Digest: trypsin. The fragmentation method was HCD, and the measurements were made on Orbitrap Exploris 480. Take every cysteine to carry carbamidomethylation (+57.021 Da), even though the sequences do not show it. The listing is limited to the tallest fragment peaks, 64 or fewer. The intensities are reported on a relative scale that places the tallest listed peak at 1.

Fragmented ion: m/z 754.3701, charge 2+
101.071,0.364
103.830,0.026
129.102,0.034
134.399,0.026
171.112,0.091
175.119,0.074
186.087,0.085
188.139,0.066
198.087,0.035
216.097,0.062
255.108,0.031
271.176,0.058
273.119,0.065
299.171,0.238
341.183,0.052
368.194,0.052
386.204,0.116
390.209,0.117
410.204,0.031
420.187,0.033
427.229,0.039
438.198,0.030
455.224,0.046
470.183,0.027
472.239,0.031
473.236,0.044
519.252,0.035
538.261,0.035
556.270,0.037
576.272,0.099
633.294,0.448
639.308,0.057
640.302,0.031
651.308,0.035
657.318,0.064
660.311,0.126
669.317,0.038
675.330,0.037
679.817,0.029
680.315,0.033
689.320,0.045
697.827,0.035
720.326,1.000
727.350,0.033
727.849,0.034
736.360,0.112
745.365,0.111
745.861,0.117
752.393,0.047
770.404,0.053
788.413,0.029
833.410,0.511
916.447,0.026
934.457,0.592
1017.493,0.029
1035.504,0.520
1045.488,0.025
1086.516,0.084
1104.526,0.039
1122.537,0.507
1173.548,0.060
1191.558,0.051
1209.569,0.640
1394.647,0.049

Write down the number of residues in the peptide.
15 residues long.

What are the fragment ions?
175.12 [y1 +R]; 390.21 [y3 +SQ]; 519.25 [y4 +E]; 576.27 [y5 +G]; 633.29 [y6 +G]; 720.33 [y7 +S]; 833.41 [y8 +L]; 934.46 [y9 +T]; 1035.50 [y10 +T]; 1122.54 [y11 +S]; 1209.57 [y12 +S]; 669.32 [y13^2+ +Q]; 1394.65 [y14 +G]; 697.83 [y14^2+]; 171.11 [b2 +LG]; 299.17 [b3 +Q]; 386.20 [b4 +S]; 473.24 [b5 +S]; 675.33 [b7 +TT]; 788.41 [b8 +L]; 916.45 [y9-H2O]; 1017.49 [y10-H2O]; 1104.53 [y11-H2O]; 1191.56 [y12-H2O]; 660.31 [y13-H2O^2+]; 689.32 [y14-NH3^2+]; 368.19 [b4-H2O]; 455.22 [b5-H2O]; 556.27 [b6-H2O]; 657.32 [b7-H2O]; 770.40 [b8-H2O]; 271.18 [a3]; 745.37 [p-H2O^2+]; 745.86 [p-NH3^2+]; 186.09 [int(GQ)]; 198.09 [int(QS-H2O)]; 216.10 [int(QS)]; 255.11 [int(GQS-H2O)]; 273.12 [int(GQS)]; 101.07 [imm(Q)]

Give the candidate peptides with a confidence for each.
  LGQSSTTLSGGESQR: firm

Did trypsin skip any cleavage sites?
No site was missed.

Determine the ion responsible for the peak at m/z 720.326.
That's y7 at m/z 720.326, in other words the last 7 residues (SGGESQR), charge 1+.

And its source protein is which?
UvrABC system protein A (BT_0578, Q8AA87, Bacteroides thetaiotaomicron), residues 827 to 841; number of other genes with the same peptide: 11.

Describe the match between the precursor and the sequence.
That is an error of -1.2 ppm, since the calculated m/z is 754.3710.